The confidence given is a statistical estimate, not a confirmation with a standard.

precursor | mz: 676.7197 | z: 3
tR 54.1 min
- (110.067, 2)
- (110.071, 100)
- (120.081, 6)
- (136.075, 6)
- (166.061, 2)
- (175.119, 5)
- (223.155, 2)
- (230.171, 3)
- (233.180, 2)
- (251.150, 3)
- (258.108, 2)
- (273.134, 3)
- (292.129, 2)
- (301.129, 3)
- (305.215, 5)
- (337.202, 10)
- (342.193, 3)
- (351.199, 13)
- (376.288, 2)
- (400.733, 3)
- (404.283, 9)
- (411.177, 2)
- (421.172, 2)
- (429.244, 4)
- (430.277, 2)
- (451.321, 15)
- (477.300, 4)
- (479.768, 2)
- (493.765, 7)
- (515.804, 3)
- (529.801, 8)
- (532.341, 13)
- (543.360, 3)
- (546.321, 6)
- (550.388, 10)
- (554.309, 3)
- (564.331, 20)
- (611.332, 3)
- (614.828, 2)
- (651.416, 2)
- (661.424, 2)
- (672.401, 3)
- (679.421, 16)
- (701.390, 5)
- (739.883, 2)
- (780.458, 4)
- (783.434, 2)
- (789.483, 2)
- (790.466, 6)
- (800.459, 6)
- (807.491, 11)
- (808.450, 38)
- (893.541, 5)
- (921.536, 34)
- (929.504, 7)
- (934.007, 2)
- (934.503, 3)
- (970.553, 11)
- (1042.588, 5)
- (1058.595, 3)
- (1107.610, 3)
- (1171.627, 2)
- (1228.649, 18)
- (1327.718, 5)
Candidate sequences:
1. [TMTpro]-VQFELHYQEVK[TMTpro] (confidence 99%)
Modified residues: a TMTpro tag on the N-terminus and a TMTpro tag on K11 | Molecular formula: C82[13C]14H148N18[15N]4O25 | Mass error: +1.8 ppm | Explained intensity: 65% | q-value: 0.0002 | Protein: Inter-alpha-trypsin inhibitor heavy chain H2 (ITIH2, P19823) | Position in protein: 177-187 | Stretches of unproven order: F3-E4, Q8-E9
Fragment assignments:
451.321 y1
550.388 y2
807.491 y4
970.553 y5
1107.610 y6
554.309 y6^2+
404.283 b1
532.341 b2
808.450 b4
921.536 b5
1058.595 b6
529.801 b6^2+
611.332 b7^2+
739.883 b9^2+
661.424 y3-18
789.483 y4-18
790.466 y4-17
376.288 a1
651.416 a3
780.458 a4
893.541 a5
223.155 LH-28 internal
251.150 LH internal
258.108 QE internal
273.134 HY-28 internal
292.129 YQ internal
301.129 HY internal
421.172 YQE internal
110.071 imm. H
120.081 imm. F
136.075 imm. Y
305.215 whole tag

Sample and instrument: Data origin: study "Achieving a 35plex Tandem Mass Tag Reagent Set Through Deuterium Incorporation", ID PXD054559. The sample comes from Homo sapiens. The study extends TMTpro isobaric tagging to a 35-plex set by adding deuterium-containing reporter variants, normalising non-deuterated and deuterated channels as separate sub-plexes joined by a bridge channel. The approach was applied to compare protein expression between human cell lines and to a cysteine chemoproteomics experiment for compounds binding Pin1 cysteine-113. Recorded for this sample: material: cells. Proteins were subjected to digestion with trypsin. Ions fragmented via HCD.